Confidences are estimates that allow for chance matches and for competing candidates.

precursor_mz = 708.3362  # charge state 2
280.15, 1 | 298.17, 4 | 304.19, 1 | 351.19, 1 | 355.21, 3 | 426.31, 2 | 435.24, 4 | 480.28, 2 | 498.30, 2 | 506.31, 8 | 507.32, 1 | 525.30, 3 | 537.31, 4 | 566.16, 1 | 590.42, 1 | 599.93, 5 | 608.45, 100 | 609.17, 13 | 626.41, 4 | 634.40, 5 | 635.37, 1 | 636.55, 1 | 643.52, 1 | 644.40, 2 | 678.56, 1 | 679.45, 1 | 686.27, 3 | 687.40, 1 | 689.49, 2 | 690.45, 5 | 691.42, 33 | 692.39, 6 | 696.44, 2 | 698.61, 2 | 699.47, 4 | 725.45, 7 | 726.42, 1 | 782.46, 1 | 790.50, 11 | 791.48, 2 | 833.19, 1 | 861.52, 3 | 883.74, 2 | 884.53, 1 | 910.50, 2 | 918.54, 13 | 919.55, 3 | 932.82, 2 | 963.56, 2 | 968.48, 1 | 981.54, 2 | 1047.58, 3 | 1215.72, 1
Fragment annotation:
m/z 608.45: y_12^2+
m/z 691.42: y_6
m/z 918.54: y_9
m/z 790.50: y_7
m/z 506.31: y_4
m/z 725.45: b_8
m/z 692.39: y_6 isotope
m/z 634.40: y_5
m/z 537.31: b_6-H2O
m/z 298.17: b_3
m/z 435.24: y_3
m/z 626.41: b_7
m/z 699.47: precursor-H2O^2+
m/z 861.52: y_8
m/z 919.55: y_9 isotope
m/z 1047.58: y_10
m/z 498.30: b_5
m/z 791.48: y_7 isotope
m/z 963.56: b_11-H2O
m/z 910.50: b_10
m/z 981.54: b_11
m/z 782.46: b_9
m/z 507.32: y_4 isotope
m/z 726.42: b_8 isotope
m/z 635.37: y_5 isotope
Putative peptide: EAPAEGAVGQAMER (0.99)
Modified residues: none
Bonds covered: 10 of 13
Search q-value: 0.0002
Precursor neutral mass: 1414.658 Da
Order not fixed by the main ion series: E1-A2, M12-R14

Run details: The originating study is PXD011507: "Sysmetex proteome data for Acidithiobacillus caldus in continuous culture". Source species: Acidithiobacillus caldus. Reference proteome of the acidophilic sulfur-oxidising bacterium Acidithiobacillus caldus grown axenically in continuous culture, part of a biomining project studying planktonic and biofilm cells of single and mixed acidophile cultures on chalcopyrite. Experimental condition: strain: DSM 8584; genome: GCF_000175575.2; setting: axenic continuous culture, 38 °C; medium: Mackintosh basal salt medium with 5 mM potassium tetrathionate, pH 2.0. Digestion of the proteins employed trypsin. The instrument was LTQ Orbitrap Elite, and the fragmentation method was CID. MS2 resolution: low (0.5 m/z tolerance).